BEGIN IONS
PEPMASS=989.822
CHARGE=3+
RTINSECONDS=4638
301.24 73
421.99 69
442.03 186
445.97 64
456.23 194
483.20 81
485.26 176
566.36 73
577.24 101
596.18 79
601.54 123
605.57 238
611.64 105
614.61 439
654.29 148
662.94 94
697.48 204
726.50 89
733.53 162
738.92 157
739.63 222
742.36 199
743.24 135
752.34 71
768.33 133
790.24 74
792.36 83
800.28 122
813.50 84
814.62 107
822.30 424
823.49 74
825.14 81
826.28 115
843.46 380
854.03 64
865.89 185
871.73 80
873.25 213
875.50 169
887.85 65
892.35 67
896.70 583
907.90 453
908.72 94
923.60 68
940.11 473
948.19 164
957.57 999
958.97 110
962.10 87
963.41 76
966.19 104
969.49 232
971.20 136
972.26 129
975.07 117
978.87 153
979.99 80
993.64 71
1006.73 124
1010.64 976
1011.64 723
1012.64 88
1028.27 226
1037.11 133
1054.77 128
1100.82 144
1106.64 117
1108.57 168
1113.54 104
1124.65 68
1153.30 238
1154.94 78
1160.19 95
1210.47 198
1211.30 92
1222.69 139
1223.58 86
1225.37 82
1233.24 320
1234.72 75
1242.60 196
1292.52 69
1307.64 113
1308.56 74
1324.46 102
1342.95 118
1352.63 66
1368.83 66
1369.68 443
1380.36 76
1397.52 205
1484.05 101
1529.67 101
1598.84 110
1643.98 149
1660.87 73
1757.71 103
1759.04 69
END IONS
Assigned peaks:
y7 957.57
b8 1010.64
b8 iso1 1011.64
b7 896.70
b15^2 907.90
b11 1369.68
y4 614.61
b13^2 822.30
y6 843.46
b21-18^2 1233.24
y14^2 873.25
b23^2 1397.52
b4 697.48
y5 742.36
y10 1210.47
b21^2 1242.60
b2 456.23
y3 485.26
b12-18^2 733.53
b13 1643.98
y19^2 1100.82
b10 1222.69
b5 768.33
y13^2 800.28
y6-17 826.28
y11-17 1307.64
y13 1598.84
b19^2 1113.54
b14 1757.71
y11 1324.46
y9^2 577.24
y11^2 662.94
y10 iso1 1211.30
b10 iso1 1223.58
b13-18^2 813.50
y4-18 596.18
y11-17 iso1 1308.56
b8-17 993.64
b11-17 1352.63
Best candidate: [TMT6plex]-LLLQAGANPDFNC[Carbamidomethyl]NGPVNTQEFYR
Conf.: very high
Theoretical neutral mass: 2966.4548 Da
Matched intensity: 57%
Bond coverage: 16 of 23
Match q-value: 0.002
From protein: Ankyrin repeat and SOCS box protein 1 (Asb1, Q9WV74)
Species: Mus musculus

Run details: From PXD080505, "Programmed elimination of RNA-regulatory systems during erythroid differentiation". The study covers Homo sapiens and Mus musculus. The sample: material: sorted blood reticulocytes; method: TMT multiplexed, SPS-MS3 with FAIMS; fraction: BPRP fraction 02. Enzymatic digestion was performed using trypsin. The data were collected using CID fragmentation. Fragment m/z values are accurate only to about 0.5.